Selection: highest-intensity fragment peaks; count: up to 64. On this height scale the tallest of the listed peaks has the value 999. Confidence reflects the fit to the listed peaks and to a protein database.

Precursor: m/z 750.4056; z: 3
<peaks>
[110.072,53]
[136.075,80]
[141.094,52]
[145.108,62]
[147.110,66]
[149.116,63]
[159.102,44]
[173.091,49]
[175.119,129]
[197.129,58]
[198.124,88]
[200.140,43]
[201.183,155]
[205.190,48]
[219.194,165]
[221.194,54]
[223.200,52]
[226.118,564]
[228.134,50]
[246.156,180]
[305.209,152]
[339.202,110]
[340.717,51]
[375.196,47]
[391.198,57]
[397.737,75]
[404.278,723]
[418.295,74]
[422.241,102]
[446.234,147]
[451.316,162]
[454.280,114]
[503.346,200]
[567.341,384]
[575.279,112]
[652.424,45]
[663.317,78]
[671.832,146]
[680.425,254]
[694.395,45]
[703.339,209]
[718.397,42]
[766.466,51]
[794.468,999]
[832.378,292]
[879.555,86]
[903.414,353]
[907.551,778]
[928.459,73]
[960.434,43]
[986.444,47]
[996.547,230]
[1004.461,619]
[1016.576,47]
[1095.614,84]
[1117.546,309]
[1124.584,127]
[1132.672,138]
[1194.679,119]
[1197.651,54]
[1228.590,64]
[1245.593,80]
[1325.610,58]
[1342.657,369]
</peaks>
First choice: (itraq8)-VYLNLPQLTAEQEAEAR
Confidence in the match: 99%
PTMs: an iTRAQ 8-plex tag on the N-terminus; Error: -2.5 ppm; Explained intensity: 75%; Backbone bonds with an ion: 16 of 16; Protein match: Uncharacterized protein (PTTT1_LOCUS43608, A0A8J9TKD8); Protein positions: 3-19; Protein's organism: Phaeodactylum tricornutum; Neutral mass: 2248.195 Da
Marked peaks: 794.468 = b4, 907.551 = b5, 404.278 = b1, 1004.461 = y9, 226.118 = PQ internal, 567.341 = b2, 1342.657 = y12, 903.414 = y8, 1117.546 = y10, 832.378 = y7, 680.425 = b3, 703.339 = y6, 246.156 = y2, 305.209 = intact tag, 446.234 = y4, 671.832 = y12(2+), 1132.672 = b7, 175.119 = y1, 575.279 = y5, 339.202 = LPQ internal, 198.124 = PQ-CO internal, 879.555 = a5, 1245.593 = y11, 136.075 = Imm-Y, 663.317 = y12-NH3(2+), 1228.590 = y11-NH3, 391.198 = YLN internal, 228.134 = LN internal, 173.091 = TA internal, 375.196 = y3, 986.444 = y9-H2O, 652.424 = a3, 200.140 = LN-CO internal

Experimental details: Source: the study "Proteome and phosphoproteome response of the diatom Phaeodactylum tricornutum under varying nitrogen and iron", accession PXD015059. Origin (species): Phaeodactylum tricornutum. Conditions of this sample: material: cells. Digestion: trypsin. Analysis was carried out on LTQ Orbitrap Velos.